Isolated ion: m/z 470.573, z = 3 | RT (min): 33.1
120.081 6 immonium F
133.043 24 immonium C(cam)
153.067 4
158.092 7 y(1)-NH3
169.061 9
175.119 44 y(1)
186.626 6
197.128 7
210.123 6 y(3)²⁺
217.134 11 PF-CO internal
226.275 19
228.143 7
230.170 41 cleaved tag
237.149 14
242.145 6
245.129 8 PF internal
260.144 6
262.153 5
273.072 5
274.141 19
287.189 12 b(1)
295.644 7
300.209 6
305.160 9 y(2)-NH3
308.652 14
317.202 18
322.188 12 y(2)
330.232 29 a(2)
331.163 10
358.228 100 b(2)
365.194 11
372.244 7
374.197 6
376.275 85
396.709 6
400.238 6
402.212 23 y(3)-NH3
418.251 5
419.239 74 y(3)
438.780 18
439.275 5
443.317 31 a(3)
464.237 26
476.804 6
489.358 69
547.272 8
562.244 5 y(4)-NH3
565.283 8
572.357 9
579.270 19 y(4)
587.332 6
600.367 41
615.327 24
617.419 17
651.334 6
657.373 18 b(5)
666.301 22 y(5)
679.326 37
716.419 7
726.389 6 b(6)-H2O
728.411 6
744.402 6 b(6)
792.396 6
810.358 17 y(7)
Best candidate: [TMT6plex]-GALEGSSC[Carbamidomethyl]PFR
Chance of being right: 0.99
Alternative assignments: none close
Modifications: a TMT 6/10/11-plex tag on the N-terminus and carbamidomethylation on C8 | Chemical formula: C57[13C]4H97N16[15N]O19S | Intensity explained: 47% | Bond coverage: 9 of 10 | Neutral mass: 1408.697 Da | Order taken from the database: L3-E4

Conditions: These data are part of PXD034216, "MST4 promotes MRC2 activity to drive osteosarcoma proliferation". Biological source: Homo sapiens. Sample conditions: strain: SaOS-2; material: osteosarcoma cells; tmt mix: MST4 overexpression and empty vector control, three replicates each. Digestion: trypsin. The instrument was Orbitrap Fusion, and the fragmentation method was HCD.